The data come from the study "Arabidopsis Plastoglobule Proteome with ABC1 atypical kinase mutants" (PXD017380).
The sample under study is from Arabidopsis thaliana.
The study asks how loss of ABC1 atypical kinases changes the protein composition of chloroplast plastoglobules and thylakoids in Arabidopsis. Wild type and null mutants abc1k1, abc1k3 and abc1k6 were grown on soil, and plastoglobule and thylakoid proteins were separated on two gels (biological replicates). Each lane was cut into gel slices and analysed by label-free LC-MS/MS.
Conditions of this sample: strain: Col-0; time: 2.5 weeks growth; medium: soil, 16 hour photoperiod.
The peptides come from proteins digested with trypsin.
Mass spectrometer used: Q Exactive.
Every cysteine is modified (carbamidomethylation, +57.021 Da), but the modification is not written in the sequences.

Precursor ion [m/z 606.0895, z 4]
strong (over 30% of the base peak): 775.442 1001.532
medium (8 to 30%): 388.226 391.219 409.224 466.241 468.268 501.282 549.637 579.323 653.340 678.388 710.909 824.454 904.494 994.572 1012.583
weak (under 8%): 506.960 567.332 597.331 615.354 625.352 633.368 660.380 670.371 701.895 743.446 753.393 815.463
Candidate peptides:
#1 HASIPFKLEKPATPEPVISTMK (prob. 0.90)
Modified residues: none
Formula: C111H181N27O31S
Calculated monoisotopic mass: 2420.3138 Da
Precursor mass error: +6.2 ppm
Explained intensity: 81%
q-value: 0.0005
Labelled peaks: {"y_7(2+)": 388.226, "b_7(2+)": 391.219, "b_4": 409.224, "y_4": 466.241, "y_9(2+)": 501.282, "b_15(3+)": 549.637, "b_10-18(2+)": 567.332, "y_5": 579.323, "int. PFKLE": 615.354, "a_6": 625.352, "b_6": 653.340, "b_12(2+)": 660.380, "y_6": 678.388, "b_13-18(2+)": 701.895, "b_13(2+)": 710.909, "int. PFKLEK": 743.446, "y_7": 775.442, "y_8": 904.494, "y_9": 1001.532}